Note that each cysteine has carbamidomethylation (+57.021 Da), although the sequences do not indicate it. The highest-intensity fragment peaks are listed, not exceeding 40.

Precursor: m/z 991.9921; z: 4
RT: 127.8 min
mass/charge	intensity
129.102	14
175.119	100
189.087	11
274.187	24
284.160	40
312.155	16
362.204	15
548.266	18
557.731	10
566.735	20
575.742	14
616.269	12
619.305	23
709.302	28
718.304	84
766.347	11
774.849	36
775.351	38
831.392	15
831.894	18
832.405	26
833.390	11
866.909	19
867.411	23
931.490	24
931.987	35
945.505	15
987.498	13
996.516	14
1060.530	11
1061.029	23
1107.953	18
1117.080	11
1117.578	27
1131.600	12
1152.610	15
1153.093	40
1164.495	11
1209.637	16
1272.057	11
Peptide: EHSNEHVTESVADLLALEEPVDYKQSVLNVAGETGGK (confidence 90%)
Modified residues: none
Chemical formula: C170H270N46O63
Precursor mass error: +1.4 ppm
Intensity explained: 65%
Cleavages seen: 13 of 36
Protein match: Sodium-dependent neutral amino acid transporter SLC6A17 (Slc6a17, Q8BJI1)
Location: 11-47
Organism: Mus musculus
Measured neutral mass: 3963.939 Da
Fragment annotation: 129.102: y1-H2O; 312.155: int PVD; 362.204: y4; 548.266: y6; 566.735: b10-H2O++; 575.742: b10++; 616.269: b11-H2O++; 619.305: y7; 709.302: b13-H2O++; 718.304: b13++; 766.347: b14-NH3++; 774.849: b14++; 775.351: b14++ isotope; 831.392: b15++; 831.894: b15++ isotope; 832.405: y9; 866.909: b16++; 867.411: b16++ isotope; 931.490: y18++; 931.987: y18++ isotope; 945.505: y10; 987.498: parent-H2O++++; 1060.530: y20++; 1061.029: y20++ isotope; 1117.080: y21++; 1117.578: y21++ isotope; 1131.600: y12

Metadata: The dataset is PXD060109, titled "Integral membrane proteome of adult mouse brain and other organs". The analysed material came from Mus musculus. Experimental condition: genotype: wild type; material: forebrain; extract: integral membrane fraction (carbonate-extracted); time: adult. Proteins were subjected to digestion with trypsin.